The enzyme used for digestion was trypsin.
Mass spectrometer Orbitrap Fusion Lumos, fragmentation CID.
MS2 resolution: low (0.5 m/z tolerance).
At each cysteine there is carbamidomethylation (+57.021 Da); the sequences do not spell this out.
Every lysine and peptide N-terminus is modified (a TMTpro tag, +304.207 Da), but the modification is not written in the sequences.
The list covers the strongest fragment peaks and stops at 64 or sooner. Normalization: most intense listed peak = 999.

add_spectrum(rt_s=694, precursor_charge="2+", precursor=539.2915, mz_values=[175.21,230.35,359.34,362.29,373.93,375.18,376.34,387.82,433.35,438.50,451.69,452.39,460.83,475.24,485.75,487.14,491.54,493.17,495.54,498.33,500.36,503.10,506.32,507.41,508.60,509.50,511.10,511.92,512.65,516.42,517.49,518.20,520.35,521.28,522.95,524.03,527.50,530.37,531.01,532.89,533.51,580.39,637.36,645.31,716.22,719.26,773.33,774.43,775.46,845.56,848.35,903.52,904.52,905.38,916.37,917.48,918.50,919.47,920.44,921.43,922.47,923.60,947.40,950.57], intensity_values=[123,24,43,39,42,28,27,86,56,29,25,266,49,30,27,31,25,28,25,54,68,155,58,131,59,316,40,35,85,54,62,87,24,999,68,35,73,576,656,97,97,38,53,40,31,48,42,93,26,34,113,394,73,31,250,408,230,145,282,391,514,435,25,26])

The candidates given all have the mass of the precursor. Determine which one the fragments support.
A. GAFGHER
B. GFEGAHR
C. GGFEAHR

A.

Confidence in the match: probable
Ion assignments: [(175.21, "y1"), (362.29, "b1"), (387.82, "b5^2"), (433.35, "b2"), (452.39, "b6^2"), (498.33, "y4"), (530.37, "precursor-18^2"), (580.39, "b3"), (637.36, "b4"), (645.31, "y5"), (774.43, "b5"), (775.46, "b5 M+1"), (903.52, "b6"), (904.52, "b6 M+1")]